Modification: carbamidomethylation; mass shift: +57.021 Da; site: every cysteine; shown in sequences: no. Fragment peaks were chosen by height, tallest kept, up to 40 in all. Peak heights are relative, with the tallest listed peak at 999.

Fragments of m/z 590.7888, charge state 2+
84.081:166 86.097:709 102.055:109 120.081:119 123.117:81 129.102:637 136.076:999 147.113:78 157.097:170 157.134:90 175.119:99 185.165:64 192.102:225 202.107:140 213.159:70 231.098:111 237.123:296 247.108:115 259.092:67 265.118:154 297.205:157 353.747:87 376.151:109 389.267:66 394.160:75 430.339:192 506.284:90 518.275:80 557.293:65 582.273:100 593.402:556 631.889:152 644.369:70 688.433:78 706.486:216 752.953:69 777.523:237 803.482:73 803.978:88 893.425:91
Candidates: {"GVEEALLM(+15.99)M(+15.99)R": 0.90}
Modified residues: oxidation on M8 and oxidation on M9
Precursor mass error: +0.2 ppm
Backbone bonds with an ion: 3 of 9
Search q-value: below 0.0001
Protein: peptidylprolyl isomerase (Esi_0187_0002, D7FP62)
Observed mass: 1179.563 Da
Peaks accounted for: imm. L/I at 86.097 | imm. E at 102.055 | a2 at 129.102 | b2 at 157.097 | y1 at 175.119 | y4-CH4SO at 518.275 | y4 at 582.273

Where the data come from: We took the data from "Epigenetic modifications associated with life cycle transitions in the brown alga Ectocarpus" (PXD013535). Organism(s): Ectocarpus siliculosus. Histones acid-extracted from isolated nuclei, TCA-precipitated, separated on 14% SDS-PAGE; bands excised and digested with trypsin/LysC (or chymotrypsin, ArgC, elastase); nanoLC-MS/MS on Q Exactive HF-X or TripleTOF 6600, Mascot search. Protease for the digest: trypsin. Recorded with HCD fragmentation (instrument: Q Exactive HF-X).